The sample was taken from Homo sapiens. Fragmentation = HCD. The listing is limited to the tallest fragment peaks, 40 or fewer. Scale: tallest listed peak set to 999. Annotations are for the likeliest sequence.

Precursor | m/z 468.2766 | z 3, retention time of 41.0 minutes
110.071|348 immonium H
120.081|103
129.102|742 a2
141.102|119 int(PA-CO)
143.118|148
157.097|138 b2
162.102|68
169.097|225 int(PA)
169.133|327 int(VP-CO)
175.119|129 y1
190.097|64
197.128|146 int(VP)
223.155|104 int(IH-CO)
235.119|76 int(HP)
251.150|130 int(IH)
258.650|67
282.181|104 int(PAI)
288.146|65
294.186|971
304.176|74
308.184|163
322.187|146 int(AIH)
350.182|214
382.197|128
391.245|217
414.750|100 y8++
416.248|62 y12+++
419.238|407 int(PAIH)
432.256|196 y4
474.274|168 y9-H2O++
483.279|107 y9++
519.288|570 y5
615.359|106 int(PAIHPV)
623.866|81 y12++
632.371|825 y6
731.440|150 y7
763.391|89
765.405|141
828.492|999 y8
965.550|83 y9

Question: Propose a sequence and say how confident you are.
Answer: GVPAIHPVLSGLSR
Probability: 99%